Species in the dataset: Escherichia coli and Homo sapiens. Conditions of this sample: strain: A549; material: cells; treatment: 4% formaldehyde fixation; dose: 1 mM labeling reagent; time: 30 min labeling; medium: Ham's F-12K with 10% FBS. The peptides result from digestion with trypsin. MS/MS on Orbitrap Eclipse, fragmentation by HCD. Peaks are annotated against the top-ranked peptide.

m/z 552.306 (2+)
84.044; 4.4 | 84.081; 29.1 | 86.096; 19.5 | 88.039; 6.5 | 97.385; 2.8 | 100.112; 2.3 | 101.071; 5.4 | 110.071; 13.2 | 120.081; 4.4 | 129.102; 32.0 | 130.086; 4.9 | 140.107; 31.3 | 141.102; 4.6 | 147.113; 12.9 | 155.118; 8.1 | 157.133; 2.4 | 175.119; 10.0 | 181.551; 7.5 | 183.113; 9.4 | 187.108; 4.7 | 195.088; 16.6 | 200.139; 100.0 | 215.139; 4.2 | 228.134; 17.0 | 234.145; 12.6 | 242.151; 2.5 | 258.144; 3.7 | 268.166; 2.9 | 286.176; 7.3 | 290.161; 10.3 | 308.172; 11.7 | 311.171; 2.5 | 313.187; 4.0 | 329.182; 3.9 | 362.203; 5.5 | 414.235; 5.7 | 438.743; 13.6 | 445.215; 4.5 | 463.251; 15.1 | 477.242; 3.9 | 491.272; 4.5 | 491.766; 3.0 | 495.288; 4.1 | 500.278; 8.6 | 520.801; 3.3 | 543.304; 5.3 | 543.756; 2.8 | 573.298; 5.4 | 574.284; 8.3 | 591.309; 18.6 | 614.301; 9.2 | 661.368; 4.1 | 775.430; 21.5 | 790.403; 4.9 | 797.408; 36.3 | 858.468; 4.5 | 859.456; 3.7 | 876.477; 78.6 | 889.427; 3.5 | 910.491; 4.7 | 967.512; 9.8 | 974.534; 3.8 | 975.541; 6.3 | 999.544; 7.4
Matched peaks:
147.113	y1 +K
234.145	y2 +S
362.203	y3 +Q
463.251	y4 +T
591.309	y5 +Q
775.430	y6 +K(prop)
876.477	y7 +T
438.743	y7++
495.288	y8++ +I
228.134	b2 +NI
329.182	b3 +T
129.102	y1-H2O
130.086	y1-NH3
573.298	y5-H2O
574.284	y5-NH3
858.468	y7-H2O
859.456	y7-NH3
311.171	b3-H2O
200.139	a2
543.304	parent-H2O++
215.139	IT internal
268.166	TK(prop)-H2O internal
286.176	TK(prop) internal
313.187	K(prop)Q internal
414.235	TK(prop)Q internal
84.044	Q-NH3 immonium
84.081	K-NH3 immonium
86.096	L/I immonium
101.071	Q immonium
Peptide matches:
1. NITK(prop)QTQSK, 0.90
Modified residues: propionylation on K4
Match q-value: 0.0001
Order not shown by the fragments: none